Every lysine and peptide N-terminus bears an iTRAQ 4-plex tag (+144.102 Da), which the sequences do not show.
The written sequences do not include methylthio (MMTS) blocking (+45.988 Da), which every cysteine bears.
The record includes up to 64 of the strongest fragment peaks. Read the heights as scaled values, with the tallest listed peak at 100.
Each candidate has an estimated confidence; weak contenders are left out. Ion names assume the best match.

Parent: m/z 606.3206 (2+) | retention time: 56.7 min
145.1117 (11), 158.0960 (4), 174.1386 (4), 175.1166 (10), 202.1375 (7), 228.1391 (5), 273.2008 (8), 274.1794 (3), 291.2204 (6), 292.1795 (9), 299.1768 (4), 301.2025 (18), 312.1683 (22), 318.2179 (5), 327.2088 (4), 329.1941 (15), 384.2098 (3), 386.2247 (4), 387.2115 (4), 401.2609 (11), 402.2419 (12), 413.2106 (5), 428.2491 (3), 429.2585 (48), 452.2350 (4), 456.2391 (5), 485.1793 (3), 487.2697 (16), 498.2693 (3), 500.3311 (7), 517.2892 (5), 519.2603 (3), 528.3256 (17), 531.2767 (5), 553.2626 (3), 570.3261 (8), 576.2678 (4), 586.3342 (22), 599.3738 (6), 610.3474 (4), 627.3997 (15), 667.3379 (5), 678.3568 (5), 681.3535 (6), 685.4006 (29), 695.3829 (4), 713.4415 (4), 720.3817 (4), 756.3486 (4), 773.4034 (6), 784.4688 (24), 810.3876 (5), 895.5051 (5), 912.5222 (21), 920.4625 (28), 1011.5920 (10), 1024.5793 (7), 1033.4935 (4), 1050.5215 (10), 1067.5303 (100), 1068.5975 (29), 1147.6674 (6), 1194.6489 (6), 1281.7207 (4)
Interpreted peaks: 175.1166 (y1); 402.2419 (y3); 773.4034 (y6); 920.4625 (y7); 292.1795 (b1); 681.3535 (b4); 810.3876 (b5); 756.3486 (y6-NH3); 145.1117 (tag ion)
Assignment: FFNQEQVR
Estimated confidence: strong
Mods: only the fixed ones; Formula: C52[13C]3H82N15[15N]O15; Calculated monoisotopic mass: 1210.6217 Da; Error: +4.1 ppm; Matched intensity: 13%; Stretches of unproven order: N3-Q4, Q6-V7

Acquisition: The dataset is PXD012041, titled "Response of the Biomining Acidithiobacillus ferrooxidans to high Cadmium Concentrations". Source organism: Acidithiobacillus ferrooxidans ATCC 53993. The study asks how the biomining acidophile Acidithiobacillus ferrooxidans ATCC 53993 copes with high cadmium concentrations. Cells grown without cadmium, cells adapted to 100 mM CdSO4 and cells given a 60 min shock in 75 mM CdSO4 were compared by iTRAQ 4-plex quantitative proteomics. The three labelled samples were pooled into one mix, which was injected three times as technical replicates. Sample conditions: strain: ATCC 53993; material: cells; itraq mix: control (114), adapted to 100 mM CdSO4 (115), 60 min shock in 75 mM CdSO4 (116). Protease used: trypsin. Instrument: TripleTOF 5600.